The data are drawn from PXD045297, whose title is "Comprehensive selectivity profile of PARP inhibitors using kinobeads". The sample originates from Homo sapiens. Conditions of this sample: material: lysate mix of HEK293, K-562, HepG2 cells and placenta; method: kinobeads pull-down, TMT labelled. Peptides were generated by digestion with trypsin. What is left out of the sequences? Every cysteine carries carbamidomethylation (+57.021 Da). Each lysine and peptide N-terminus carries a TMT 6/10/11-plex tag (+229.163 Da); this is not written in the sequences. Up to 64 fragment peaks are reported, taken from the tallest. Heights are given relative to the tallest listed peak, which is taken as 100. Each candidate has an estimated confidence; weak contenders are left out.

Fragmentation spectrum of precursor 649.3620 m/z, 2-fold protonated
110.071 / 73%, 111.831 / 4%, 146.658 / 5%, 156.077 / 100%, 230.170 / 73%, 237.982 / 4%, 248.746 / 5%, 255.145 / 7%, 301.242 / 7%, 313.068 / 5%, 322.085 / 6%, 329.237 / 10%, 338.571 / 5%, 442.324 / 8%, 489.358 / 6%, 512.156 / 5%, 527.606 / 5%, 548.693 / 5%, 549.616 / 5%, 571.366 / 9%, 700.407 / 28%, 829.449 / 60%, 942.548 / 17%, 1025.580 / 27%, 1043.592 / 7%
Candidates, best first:
  VLEEELTVH (confidence 0.99)
Modifications: only the fixed ones; Chemical formula: C55[13C]4H97N12[15N]O19; Intensity explained: 88%; From protein: Epithelial discoidin domain-containing receptor 1 (DDR1, Q08345); Residues: 454-462; Neutral mass: 1296.709 Da; Termini: one end was not made by the enzyme; Stretches of unproven order: none
Peak identities: 110.071 [immonium H]; 156.077 [y1]; 230.170 [tag ion]; 255.145 [y2]; 301.242 [a1]; 329.237 [b1]; 442.324 [b2]; 571.366 [b3]; 700.407 [b4]; 829.449 [b5]; 942.548 [b6]; 1025.580 [b7-H2O]; 1043.592 [b7]